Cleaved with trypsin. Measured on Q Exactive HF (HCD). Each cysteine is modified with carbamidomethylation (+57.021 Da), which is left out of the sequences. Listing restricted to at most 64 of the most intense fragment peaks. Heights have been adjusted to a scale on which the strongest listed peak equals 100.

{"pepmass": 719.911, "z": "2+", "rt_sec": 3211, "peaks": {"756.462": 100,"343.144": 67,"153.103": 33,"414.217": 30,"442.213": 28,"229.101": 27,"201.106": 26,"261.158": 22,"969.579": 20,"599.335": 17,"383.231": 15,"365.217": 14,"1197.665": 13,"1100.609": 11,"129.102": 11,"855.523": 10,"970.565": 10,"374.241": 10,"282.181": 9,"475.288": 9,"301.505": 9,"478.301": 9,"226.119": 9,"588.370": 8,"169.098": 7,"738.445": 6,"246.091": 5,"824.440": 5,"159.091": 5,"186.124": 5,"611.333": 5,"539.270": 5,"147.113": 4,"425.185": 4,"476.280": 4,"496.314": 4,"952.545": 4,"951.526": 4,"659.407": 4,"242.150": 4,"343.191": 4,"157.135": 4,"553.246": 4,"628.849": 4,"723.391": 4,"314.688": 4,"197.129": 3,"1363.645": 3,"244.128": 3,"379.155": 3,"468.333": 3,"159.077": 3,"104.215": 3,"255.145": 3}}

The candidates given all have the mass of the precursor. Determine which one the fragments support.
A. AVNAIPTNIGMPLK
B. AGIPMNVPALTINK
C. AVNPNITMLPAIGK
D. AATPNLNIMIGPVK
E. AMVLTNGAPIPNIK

Choice B (AGIPMNVPALTINK).

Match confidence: near certain, 99%
Identified fragments: 147.113 -> y1+; 261.158 -> y2+; 374.241 -> y3+; 475.288 -> y4+; 588.370 -> y5+; 659.407 -> y6+; 756.462 -> y7+; 855.523 -> y8+; 969.579 -> y9+; 1100.609 -> y10+; 1197.665 -> y11+; 599.335 -> y11++; 242.150 -> b3+; 129.102 -> y1-H2O+; 244.128 -> y2-NH3+; 738.445 -> y7-H2O+; 952.545 -> y9-NH3+; 476.280 -> y9-H2O++; 282.181 -> PAL internal; 343.144 -> PMN internal; 383.231 -> PALT internal; 442.213 -> PMNV internal; 496.314 -> PALTI internal